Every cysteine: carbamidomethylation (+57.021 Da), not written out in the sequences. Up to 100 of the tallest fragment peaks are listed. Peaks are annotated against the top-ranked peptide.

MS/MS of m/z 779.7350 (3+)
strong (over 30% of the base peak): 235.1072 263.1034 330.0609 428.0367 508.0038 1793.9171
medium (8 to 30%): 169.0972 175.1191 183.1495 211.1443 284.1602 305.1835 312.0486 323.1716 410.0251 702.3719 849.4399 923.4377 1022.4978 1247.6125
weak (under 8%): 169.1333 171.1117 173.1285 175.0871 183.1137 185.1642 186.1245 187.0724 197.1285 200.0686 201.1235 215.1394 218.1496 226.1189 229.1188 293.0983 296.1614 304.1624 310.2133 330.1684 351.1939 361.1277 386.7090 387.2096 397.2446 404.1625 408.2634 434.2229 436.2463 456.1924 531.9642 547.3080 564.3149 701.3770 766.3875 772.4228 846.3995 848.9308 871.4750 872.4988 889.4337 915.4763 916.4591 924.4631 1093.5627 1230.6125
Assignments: 218.1496 (y2); 305.1835 (y3); 434.2229 (y4); 547.3080 (y5); 923.4377 (y8); 1022.4978 (y9); 1093.5627 (y10); 1230.6125 (y11); 848.9308 (y15 2+); 1793.9171 (y16); 263.1034 (b2); 201.1235 (y2-NH3); 235.1072 (a2); 323.1716 (int PPQ); 330.1684 (int LES); 564.3149 (int PPQIQ); 701.3770 (int PPQIQH)
Candidates, best first:
1. DFAPLPPQIQHAVFNDLESAK | 0.99
Bond coverage: 11 of 20 | Residues the ladder does not order: D1-F2, A3-L5, P7-Q10, F14-D16, A20-K21

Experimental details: Protein cleavage by trypsin.